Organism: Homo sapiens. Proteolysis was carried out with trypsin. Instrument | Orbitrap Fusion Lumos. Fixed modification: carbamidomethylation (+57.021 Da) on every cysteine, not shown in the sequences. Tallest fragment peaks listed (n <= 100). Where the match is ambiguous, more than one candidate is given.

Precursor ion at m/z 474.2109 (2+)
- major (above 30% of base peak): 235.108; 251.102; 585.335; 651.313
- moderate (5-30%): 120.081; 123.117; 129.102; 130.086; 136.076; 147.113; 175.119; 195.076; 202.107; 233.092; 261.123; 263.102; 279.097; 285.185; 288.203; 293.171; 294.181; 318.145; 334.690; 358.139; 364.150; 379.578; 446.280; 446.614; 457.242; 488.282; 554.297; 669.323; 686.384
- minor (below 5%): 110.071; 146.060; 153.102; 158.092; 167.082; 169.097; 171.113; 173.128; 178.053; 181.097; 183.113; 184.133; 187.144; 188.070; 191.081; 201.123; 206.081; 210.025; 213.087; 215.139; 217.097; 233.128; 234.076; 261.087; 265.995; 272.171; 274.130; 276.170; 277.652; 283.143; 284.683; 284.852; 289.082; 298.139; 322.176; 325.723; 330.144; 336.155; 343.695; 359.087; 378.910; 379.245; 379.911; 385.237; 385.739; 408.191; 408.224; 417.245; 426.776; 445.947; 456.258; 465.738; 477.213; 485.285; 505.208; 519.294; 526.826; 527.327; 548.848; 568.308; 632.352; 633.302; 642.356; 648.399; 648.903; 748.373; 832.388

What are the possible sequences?
DYS(+27.99)PYFK [strong]

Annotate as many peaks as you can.
120.081 imm F, 129.102 y1-18, 130.086 y1-17, 136.076 imm Y, 147.113 y1, 251.102 a2, 261.087 b2-18, 276.170 y2-18, 277.652 y4^2+, 279.097 b2, 294.181 y2, 408.191 PYF internal, 457.242 y3, 554.297 y4, 651.313 y5-18, 669.323 y5, 832.388 y6

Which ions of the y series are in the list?
y1, y2, y3, y4, y5 and y6.

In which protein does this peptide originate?
Keratin, type I cytoskeletal 14 (KRT14, P02533), residues 161 to 167; it is shared, with other genes numbering 1.

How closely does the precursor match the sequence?
The mass error is 0.0 ppm, as the calculated m/z is 474.2109.